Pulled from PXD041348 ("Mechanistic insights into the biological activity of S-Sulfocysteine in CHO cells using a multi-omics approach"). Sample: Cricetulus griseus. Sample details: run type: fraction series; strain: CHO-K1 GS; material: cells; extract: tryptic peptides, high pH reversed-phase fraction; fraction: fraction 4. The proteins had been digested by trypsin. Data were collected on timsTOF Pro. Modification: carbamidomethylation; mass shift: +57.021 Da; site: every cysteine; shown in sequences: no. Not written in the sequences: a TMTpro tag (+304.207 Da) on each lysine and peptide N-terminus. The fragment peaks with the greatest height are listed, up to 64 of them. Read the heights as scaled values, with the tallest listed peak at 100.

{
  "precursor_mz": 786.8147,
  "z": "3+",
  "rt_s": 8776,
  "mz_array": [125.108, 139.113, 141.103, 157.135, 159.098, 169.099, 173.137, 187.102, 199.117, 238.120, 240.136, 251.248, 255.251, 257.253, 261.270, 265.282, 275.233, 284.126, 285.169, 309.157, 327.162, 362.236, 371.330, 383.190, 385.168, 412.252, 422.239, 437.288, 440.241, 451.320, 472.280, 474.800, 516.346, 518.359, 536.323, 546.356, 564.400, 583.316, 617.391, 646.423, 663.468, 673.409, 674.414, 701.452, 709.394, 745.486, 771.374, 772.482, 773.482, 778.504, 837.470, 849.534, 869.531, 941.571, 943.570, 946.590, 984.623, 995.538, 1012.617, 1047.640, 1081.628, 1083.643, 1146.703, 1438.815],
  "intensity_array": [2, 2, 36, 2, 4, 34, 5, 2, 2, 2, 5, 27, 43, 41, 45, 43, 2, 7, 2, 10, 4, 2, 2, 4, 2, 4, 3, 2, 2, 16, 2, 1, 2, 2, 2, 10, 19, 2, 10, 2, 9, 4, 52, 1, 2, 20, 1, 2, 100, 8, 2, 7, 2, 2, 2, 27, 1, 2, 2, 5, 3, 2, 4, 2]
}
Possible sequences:
  GAIAGVPAASLVTPADVIK, 0.99
Matched intensity: 47% | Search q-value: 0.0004 | Neutral mass: 2357.422 Da | Specificity: one end was not made by the enzyme | Residues whose order the peaks leave open: A2-I3, P7-A8, S10-L11
Peak labels: 240.14 internal PAA | 284.13 internal PAD | 362.24 b1 | 383.19 internal PADV | 385.17 internal TPAD | 451.32 y1 | 518.36 a3 | 546.36 b3 | 564.40 y2 | 617.39 b4 | 646.42 a5 | 663.47 y3 | 674.41 b5 | 745.49 a6 | 773.48 b6 | 778.50 y4 | 849.53 y5 | 941.57 b8 | 946.59 y6 | 1012.62 b9 | 1047.64 y7 | 1081.63 b10-18 | 1146.70 y8